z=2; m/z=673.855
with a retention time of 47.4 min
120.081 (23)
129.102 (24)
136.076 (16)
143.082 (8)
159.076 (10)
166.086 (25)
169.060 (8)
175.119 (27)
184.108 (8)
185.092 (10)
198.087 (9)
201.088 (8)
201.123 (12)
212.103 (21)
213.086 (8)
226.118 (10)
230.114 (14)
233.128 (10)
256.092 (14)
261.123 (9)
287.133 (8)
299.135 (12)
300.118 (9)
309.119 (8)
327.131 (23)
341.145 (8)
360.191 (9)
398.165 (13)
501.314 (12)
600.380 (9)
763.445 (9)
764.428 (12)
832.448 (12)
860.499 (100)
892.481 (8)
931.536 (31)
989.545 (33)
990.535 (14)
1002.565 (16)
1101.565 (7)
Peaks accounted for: y1 (175.12); y5 (501.31); y6 (600.38); y7 (763.45); y8 (860.50); y9 (931.54); y10 (1002.57); b12 (1101.57); b2-H2O (169.06); b3-H2O (256.09); b4-H2O (327.13); b5-H2O (398.17); a2 (159.08); int AA (143.08); int SAA-H2O (212.10); int SAA (230.11); int PY-CO (233.13); int PY (261.12); int GSAA (287.13); int PYV (360.19); imm(Y) (136.08)
Shortlist:
- EGSAAAPYVLAAAR | 0.99
Molecular formula: C59H95N17O19
Theoretical neutral mass: 1345.6990 Da
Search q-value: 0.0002
Observed mass: 1345.695 Da
Residues whose order the peaks leave open: E1-A4, L10-A12

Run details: Sample details: material: conidial surface peptides (trypsin shaving); medium: potato dextrose agar. Proteins were proteolysed with trypsin. Acquired on Q Exactive HF.